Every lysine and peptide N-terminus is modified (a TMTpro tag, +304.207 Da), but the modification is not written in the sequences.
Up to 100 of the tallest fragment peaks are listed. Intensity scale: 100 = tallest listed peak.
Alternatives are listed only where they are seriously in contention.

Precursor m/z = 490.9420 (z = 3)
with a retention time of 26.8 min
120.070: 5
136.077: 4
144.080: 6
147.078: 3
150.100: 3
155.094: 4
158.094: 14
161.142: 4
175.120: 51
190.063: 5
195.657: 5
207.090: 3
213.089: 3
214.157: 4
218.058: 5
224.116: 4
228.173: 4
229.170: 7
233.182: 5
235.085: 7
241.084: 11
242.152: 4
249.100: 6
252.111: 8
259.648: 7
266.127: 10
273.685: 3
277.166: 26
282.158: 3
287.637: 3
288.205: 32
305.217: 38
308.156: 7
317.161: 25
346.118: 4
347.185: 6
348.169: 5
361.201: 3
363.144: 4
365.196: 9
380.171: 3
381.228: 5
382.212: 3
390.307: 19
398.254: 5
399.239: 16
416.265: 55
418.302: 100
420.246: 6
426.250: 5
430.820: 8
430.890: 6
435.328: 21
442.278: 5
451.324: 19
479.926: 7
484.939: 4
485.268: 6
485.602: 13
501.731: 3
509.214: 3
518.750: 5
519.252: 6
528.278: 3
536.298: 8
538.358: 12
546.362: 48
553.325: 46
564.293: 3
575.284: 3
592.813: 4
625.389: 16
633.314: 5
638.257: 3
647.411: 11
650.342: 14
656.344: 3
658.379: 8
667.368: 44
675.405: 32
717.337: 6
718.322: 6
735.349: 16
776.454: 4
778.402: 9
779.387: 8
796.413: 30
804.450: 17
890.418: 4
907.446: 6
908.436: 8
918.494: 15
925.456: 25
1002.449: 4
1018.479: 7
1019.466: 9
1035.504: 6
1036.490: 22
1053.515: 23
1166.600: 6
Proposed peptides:
- LQEENHQLR - very high
Mass error: +8.9 ppm
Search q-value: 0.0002
From protein: RUN and FYVE domain-containing protein 2 (Rufy2, Q8R4C2)
Species: Mus musculus
Fragment assignments: 175.120 -> y1+ | 288.205 -> y2+ | 416.265 -> y3+ | 553.325 -> y4+ | 277.166 -> y4++ | 667.368 -> y5+ | 796.413 -> y6+ | 925.456 -> y7+ | 1053.515 -> y8+ | 418.302 -> b1+ | 546.362 -> b2+ | 675.405 -> b3+ | 804.450 -> b4+ | 918.494 -> b5+ | 528.278 -> b6++ | 158.094 -> y1-NH3+ | 398.254 -> y3-H2O+ | 399.239 -> y3-NH3+ | 536.298 -> y4-NH3+ | 650.342 -> y5-NH3+ | 778.402 -> y6-H2O+ | 779.387 -> y6-NH3+ | 907.446 -> y7-H2O+ | 908.436 -> y7-NH3+ | 1035.504 -> y8-H2O+ | 1036.490 -> y8-NH3+ | 518.750 -> y8-NH3++ | 658.379 -> b3-NH3+ | 390.307 -> a1+ | 647.411 -> a3+ | 776.454 -> a4+ | 484.939 -> precursor-H2O+++ | 485.268 -> precursor-NH3+++ | 214.157 -> int(QL-CO) | 224.116 -> int(NH-CO) | 242.152 -> int(QL) | 252.111 -> int(NH) | 266.127 -> int(HQ) | 380.171 -> int(NHQ) | 509.214 -> int(ENHQ) | 305.217 -> cleaved tag | 519.252 -> y8-NH3++ isotope

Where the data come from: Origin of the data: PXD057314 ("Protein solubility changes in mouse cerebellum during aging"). Taxonomy: Mus musculus. Recorded for this sample: run type: fraction series; material: cerebellum; fraction: 42. Protein digestion was performed with trypsin. How were the spectra acquired? On Orbitrap Exploris 480, using HCD.